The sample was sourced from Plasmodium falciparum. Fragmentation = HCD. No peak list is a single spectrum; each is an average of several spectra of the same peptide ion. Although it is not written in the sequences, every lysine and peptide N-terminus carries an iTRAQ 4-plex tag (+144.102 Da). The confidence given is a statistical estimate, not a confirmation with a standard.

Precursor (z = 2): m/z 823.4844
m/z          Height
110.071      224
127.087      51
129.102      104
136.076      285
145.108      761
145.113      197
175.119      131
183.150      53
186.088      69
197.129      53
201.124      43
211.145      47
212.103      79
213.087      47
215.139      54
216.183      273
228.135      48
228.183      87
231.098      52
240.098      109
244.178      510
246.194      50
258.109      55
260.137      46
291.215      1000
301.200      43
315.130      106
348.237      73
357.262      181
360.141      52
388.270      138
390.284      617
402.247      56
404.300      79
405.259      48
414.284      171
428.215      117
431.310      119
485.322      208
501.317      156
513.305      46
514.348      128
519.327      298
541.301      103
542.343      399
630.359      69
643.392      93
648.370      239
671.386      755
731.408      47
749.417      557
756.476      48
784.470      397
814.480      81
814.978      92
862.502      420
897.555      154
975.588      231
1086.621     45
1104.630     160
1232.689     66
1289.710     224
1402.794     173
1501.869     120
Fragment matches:
y1 291.215
y2 390.284
y3 519.327
y4 648.370
y5 749.417
y6 862.502
y7 975.588
y8 1104.630
y9 1232.689
y10 1289.710
y11 1402.794
b1 244.178
b2 357.262
b3 414.284
b4 542.343
b5 671.386
b6 784.470
b7 897.555
y3-H2O 501.317
y4-H2O 630.359
y5-H2O 731.408
y8-H2O 1086.621
a1 216.183
a4 514.348
a5 643.392
a6 756.476
p-H2O 2+ 814.480
p-NH3 2+ 814.978
GQ internal 186.088
IT-H2O internal 197.129
TE-H2O internal 213.087
IT internal 215.139
TE internal 231.098
QE-H2O internal 240.098
QE internal 258.109
GQE internal 315.130
TEE internal 360.141
IGQE internal 428.215
cleaved tag 145.108
First choice: VIGQEIITEEVK (0.99)
Modified residues: only the fixed ones
Theoretical neutral mass: 1644.9542 Da
Order not fixed by the main ion series: none